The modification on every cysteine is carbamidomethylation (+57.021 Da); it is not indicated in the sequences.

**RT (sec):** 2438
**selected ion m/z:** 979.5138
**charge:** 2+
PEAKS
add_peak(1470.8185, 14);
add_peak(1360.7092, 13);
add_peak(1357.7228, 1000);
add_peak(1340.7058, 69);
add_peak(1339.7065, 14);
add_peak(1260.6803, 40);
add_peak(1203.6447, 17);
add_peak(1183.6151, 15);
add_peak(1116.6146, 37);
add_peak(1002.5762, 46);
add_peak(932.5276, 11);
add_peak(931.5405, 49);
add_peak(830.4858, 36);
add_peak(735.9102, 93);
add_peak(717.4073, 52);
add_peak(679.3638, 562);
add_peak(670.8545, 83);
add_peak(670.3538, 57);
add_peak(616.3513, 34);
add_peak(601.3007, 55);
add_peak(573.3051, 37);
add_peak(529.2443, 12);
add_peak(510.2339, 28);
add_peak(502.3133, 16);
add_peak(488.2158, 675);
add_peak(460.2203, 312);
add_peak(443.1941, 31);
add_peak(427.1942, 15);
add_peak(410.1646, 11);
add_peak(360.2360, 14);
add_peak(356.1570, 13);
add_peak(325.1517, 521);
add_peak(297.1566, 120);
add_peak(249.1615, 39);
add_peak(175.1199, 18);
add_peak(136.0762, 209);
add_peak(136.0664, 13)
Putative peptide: [-17.0265]-QNVYIPGSNATLTNAAGKR [99%]
Modifications: cyclisation to pyroglutamate on the N-terminus | Calculated monoisotopic mass: 1957.0017 Da | Precursor error: +5.8 ppm | Backbone bonds with an ion: 14 of 18 | Measured neutral mass: 1957.013 Da | Residues the ladder does not order: Q1-V3, G17-K18
Labelled peaks: 136.0762 (imm(Y)), 175.1199 (y1), 297.1566 (a3), 325.1517 (b3), 356.1570 (internal PGSN), 360.2360 (y3), 427.1942 (internal PGSNA), 460.2203 (a4), 488.2158 (b4), 502.3133 (y5), 573.3051 (a5), 601.3007 (b5), 616.3513 (y6), 670.3538 (y14-H2O++), 670.8545 (y14-NH3++), 679.3638 (y14++), 717.4073 (y7), 735.9102 (y15++), 830.4858 (y8), 931.5405 (y9), 1002.5762 (y10), 1116.6146 (y11), 1203.6447 (y12), 1260.6803 (y13), 1339.7065 (y14-H2O), 1340.7058 (y14-NH3), 1357.7228 (y14), 1470.8185 (y15)

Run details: The specimen is from Homo sapiens. Peptides were generated by digestion with trypsin. The method of fragmentation was HCD.